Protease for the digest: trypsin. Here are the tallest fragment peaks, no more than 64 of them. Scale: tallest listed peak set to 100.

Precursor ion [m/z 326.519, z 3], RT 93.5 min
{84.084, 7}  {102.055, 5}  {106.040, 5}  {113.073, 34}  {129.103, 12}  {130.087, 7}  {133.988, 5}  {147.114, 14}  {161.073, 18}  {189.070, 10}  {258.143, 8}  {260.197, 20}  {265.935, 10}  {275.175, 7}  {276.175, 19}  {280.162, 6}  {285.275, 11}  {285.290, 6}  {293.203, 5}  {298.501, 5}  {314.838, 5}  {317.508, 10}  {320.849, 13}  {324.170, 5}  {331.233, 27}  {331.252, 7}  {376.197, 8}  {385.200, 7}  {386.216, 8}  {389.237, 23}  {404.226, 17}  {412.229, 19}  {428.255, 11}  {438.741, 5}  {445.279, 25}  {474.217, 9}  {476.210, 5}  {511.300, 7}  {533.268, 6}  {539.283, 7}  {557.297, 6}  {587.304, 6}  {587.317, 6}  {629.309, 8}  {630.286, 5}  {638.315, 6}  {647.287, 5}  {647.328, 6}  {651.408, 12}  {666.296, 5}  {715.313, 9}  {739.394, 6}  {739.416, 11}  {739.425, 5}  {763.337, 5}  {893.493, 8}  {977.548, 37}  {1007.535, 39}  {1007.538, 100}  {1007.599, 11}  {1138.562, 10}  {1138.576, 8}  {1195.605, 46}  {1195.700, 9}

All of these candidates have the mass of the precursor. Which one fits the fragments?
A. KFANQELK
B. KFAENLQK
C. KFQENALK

C
Match counts for b and y ions: 4 for A, 3 for B and 7 for C.

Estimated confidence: 95%
Fragment annotation:
977.55 parent
331.23 y3
445.28 y4
260.20 y2
276.18 b2
404.23 b3
147.11 y1
320.85 parent-NH3 3+
129.10 y1-H2O
428.26 y4-NH3
386.22 b3-H2O
629.31 b5-H2O
130.09 y1-NH3
533.27 b4
557.30 y5-NH3
630.29 b5-NH3
102.06 imm. E